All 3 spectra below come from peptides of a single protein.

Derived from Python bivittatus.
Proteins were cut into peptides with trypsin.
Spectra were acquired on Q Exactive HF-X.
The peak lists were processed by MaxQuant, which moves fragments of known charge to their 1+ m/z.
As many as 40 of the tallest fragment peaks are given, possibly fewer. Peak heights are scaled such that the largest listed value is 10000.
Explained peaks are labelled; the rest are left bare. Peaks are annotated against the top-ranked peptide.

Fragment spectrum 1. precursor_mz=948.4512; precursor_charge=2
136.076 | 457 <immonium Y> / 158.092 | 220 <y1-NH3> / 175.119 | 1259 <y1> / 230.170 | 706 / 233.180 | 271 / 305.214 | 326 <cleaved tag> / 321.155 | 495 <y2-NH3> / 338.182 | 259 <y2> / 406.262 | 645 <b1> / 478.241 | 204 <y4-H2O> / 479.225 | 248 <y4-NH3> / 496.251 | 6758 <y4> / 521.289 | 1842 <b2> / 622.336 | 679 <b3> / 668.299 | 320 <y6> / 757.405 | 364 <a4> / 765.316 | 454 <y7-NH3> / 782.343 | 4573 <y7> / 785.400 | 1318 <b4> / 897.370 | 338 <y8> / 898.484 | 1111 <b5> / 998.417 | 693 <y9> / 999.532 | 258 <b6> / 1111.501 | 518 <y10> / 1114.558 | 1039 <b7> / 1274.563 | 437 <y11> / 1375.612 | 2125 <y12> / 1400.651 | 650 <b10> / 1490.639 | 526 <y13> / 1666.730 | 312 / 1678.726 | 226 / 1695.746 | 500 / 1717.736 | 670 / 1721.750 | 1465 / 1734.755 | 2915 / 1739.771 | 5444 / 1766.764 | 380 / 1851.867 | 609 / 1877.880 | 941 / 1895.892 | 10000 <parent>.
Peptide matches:
1. [TMTpro]-TDTYITDNGDGTYR [99%]

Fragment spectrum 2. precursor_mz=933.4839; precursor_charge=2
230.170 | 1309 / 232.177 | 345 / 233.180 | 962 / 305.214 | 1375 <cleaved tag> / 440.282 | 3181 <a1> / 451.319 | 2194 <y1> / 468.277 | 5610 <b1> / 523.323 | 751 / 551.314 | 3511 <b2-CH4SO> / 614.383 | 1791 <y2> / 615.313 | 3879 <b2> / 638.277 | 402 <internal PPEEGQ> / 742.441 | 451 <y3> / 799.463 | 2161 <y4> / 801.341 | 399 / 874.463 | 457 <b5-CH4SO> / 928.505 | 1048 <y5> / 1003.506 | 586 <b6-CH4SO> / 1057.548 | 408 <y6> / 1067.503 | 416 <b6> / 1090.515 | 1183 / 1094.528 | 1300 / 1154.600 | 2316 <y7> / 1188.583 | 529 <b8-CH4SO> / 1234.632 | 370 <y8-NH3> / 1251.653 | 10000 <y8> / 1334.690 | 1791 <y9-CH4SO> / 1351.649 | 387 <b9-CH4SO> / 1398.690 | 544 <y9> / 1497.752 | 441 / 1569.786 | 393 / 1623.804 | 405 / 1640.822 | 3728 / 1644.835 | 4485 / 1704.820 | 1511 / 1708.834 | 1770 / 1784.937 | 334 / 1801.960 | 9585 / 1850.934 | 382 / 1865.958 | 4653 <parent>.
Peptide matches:
1. [TMTpro]-YM[Oxidation]PPEEGQYK[TMTpro] [99%]

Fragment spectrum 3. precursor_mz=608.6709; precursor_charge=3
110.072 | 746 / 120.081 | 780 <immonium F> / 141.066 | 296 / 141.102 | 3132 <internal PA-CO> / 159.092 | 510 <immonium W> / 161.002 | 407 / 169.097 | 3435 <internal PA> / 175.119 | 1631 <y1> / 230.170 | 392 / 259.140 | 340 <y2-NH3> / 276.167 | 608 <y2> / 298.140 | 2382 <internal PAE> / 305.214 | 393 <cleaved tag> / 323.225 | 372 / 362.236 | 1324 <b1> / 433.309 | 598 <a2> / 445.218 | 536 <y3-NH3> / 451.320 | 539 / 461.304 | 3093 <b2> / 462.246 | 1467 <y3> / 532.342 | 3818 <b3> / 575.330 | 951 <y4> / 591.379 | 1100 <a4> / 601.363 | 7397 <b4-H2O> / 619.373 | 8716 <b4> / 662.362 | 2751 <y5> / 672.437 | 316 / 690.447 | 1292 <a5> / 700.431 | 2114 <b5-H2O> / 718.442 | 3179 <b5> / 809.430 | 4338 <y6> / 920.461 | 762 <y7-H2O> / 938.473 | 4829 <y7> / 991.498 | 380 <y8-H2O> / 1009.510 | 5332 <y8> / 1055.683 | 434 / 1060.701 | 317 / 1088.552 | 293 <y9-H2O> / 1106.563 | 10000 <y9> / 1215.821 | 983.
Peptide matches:
1. [TMTpro]-GVASVPAEFSIWTR [99%]

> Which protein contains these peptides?
Filamin-C (FLNC, A0A9F5IMK9).